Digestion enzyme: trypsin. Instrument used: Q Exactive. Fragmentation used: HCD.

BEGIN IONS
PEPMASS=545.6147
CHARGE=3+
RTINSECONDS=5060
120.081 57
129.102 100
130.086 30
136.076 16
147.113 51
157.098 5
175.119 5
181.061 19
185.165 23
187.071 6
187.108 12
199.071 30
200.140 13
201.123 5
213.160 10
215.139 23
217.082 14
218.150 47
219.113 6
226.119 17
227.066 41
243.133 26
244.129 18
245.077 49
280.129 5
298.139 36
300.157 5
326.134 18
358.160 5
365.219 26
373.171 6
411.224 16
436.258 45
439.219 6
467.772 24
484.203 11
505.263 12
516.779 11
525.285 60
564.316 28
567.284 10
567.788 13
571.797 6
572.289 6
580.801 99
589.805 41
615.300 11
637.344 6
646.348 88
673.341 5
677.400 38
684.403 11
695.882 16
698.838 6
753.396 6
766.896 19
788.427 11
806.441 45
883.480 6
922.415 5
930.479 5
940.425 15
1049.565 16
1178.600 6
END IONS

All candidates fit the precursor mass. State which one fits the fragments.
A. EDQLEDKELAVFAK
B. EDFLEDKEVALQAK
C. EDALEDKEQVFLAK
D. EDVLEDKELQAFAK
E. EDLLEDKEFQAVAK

Option D, EDVLEDKELQAFAK. b and y ions that find a matching peak: 6 for A, 5 for B, 5 for C, 16 for D and 6 for E.

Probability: 0.99
Matched peaks: 147.113 (y1+) | 218.150 (y2+) | 365.219 (y3+) | 436.258 (y4+) | 564.316 (y5+) | 677.400 (y6+) | 806.441 (y7+) | 467.772 (y8++) | 1049.565 (y9+) | 525.285 (y9++) | 1178.600 (y10+) | 589.805 (y10++) | 646.348 (y11++) | 695.882 (y12++) | 753.396 (y13++) | 245.077 (b2+) | 129.102 (y1-H2O+) | 130.086 (y1-NH3+) | 200.140 (y2-H2O+) | 201.123 (y2-NH3+) | 788.427 (y7-H2O+) | 580.801 (y10-H2O++) | 637.344 (y11-H2O++) | 227.066 (b2-H2O+) | 326.134 (b3-H2O+) | 439.219 (b4-H2O+) | 940.425 (b8-H2O+) | 217.082 (a2+) | 185.165 (int VL-CO) | 213.160 (int VL) | 215.139 (int LE-CO) | 219.113 (int AF) | 243.133 (int LE) | 244.129 (int DK) | 358.160 (int LED) | 373.171 (int EDK) | 120.081 (imm(F))